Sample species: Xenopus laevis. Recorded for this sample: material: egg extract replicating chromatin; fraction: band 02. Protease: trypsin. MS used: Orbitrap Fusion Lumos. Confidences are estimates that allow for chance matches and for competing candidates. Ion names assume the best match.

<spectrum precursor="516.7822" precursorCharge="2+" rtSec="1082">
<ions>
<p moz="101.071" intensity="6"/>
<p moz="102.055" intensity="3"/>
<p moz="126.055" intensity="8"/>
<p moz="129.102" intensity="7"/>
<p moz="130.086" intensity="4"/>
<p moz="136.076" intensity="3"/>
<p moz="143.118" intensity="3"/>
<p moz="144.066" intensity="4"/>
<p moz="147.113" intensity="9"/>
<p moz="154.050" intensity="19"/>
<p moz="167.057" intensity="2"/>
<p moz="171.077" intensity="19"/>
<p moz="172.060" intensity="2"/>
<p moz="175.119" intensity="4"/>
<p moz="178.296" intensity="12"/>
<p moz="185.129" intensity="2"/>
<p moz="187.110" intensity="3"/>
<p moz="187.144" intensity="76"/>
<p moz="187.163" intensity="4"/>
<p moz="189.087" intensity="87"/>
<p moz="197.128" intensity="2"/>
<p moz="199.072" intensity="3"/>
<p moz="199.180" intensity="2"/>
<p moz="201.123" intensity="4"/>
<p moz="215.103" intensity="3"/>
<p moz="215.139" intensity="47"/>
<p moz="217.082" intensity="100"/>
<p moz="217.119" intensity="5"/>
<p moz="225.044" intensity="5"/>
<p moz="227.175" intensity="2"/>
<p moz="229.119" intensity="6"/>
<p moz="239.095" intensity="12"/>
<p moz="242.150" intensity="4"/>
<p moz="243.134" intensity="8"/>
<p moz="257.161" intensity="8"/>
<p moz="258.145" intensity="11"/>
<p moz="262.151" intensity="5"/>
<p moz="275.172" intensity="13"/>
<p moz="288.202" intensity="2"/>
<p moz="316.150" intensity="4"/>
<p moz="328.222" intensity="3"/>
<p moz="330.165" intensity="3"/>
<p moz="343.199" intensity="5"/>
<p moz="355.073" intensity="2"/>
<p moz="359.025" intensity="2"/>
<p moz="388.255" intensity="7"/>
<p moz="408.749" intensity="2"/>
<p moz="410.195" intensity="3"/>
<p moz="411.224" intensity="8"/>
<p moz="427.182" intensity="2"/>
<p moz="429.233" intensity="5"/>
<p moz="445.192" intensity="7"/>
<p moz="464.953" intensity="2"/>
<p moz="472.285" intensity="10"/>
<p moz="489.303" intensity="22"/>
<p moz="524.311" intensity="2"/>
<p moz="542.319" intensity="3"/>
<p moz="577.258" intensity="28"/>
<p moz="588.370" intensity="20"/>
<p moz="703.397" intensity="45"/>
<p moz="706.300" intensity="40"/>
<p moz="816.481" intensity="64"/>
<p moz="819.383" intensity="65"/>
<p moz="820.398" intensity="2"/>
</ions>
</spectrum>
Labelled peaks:
- 147.11: y1 +K
- 275.17: y2 +Q
- 388.26: y3 +L
- 489.30: y4 +T
- 588.37: y5 +V
- 703.40: y6 +D
- 816.48: y7 +L
- 408.75: y7 2+
- 217.08: b2 +SE
- 330.17: b3 +L
- 445.19: b4 +D
- 129.10: y1-H2O
- 130.09: y1-NH3
- 257.16: y2-H2O
- 258.15: y2-NH3
- 343.20: y6-H2O 2+
- 199.07: b2-H2O
- 427.18: b4-H2O
- 189.09: a2
- 187.14: int TL-CO
- 197.13: int TL-H2O
- 201.12: int VT
- 215.10: int DV
- 215.14: int TL
- 229.12: int LD
- 242.15: int LQ
- 243.13: int EL
- 316.15: int DVT
- 429.23: int LDVT
- 101.07: immonium Q
- 102.06: immonium E
Top hit: SELDVTLQK
Assignment confidence: 0.99
Modifications: none
Share of listed intensity explained: 67%
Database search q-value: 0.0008
Order taken from the database: S1-E2